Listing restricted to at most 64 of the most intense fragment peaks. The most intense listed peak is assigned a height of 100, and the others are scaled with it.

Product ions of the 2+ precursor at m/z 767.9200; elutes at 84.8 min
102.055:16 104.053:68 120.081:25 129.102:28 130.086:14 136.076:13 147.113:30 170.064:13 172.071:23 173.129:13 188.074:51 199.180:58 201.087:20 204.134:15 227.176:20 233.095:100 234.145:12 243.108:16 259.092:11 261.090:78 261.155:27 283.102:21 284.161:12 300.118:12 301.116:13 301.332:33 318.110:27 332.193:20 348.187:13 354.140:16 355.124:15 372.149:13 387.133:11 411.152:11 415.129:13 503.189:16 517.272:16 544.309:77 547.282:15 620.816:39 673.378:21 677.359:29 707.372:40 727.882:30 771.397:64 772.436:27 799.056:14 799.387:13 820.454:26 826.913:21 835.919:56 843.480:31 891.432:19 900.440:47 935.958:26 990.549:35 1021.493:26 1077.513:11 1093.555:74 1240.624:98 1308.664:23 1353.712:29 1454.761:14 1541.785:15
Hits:
1. LIGTNCIIYPVNSK - very strong, 99%
Molecular formula: C69H115N17O20S; Calculated mass: 1533.8225 Da; Matched intensity: 19%; Bond coverage: 7 of 13; Protein: (E3-independent) E2 ubiquitin-conjugating enzyme UBE2O (Ube2o, Q6ZPJ3); Position in protein: 172-185; Species: Mus musculus; Precursor neutral mass: 1533.825 Da; Order not fixed by the main ion series: G3-I7, P10-V11
Explained peaks:
- 129.102: y1-H2O
- 130.086: y1-NH3
- 136.076: Y immonium
- 147.113: y1
- 199.180: a2
- 227.176: b2
- 234.145: y2
- 348.187: y3
- 544.309: y5
- 707.372: y6
- 820.454: y7
- 1308.664: y12
Probably mixed in: MEGNAEESTLFCFAVRGQAGGK (3+, m/z 768.02): y2 204.134, b2 261.090, y3 261.155, b3 318.110, y4 332.193, b5 503.189, y6 517.272, y7 673.378, y9 843.480, y10 990.549, y11 1093.555, y12 1240.624, y13 1353.712, y14 1454.761, y15 1541.785

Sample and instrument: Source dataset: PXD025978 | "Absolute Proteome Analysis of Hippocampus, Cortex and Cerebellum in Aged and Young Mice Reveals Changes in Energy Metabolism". Sample organism: Mus musculus. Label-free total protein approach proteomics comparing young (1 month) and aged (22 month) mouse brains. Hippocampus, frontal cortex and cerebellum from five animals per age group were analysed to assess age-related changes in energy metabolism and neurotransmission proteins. Digest: trypsin. Data were collected with HCD fragmentation on Q Exactive HF.